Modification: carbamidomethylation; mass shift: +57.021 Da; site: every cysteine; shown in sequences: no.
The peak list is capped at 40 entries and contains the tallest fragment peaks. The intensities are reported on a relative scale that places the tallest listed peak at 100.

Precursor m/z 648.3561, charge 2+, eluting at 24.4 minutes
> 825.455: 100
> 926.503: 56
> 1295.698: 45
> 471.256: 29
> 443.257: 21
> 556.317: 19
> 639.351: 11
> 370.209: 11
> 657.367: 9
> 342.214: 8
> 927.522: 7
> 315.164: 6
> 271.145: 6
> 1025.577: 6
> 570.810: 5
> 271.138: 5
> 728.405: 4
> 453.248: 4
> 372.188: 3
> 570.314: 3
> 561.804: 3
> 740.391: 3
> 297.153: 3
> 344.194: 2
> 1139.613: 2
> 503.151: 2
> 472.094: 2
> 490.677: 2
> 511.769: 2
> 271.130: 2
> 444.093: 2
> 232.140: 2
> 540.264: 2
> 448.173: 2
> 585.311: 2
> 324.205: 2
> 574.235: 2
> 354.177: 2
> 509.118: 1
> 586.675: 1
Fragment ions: y2 +GR (232.140), y5 +PNI (556.317), y6 +T (657.367), y7 +A (728.405), y8 +P (825.455), y9 +T (926.503), y10 +V (1025.577), y12 +GG (1139.613), y12²⁺ (570.314), b4 (271.138), b5 +V (370.209), b6 +T (471.256), b8 +PA (639.351), b9 +T (740.391), y12-NH3²⁺ (561.804), b6-H2O (453.248), a5 (342.214), prec (1295.698), int(GGVT) (315.164)
Putative peptide: GVGGVTPATPNIGR, 99%
Explained intensity: 82% | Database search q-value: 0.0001 | Species: Caulobacter vibrioides | Observed mass: 1294.698 Da

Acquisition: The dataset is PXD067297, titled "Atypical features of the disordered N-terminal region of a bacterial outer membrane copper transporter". The sample was prepared from Caulobacter vibrioides NA1000. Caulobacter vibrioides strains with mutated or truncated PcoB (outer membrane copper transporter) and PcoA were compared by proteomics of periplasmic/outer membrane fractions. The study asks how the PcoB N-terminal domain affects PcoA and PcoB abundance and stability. The sample: strain: NA1000; medium: PYE. Enzymatic digestion was performed using trypsin. Acquisition instrument: timsTOF Pro.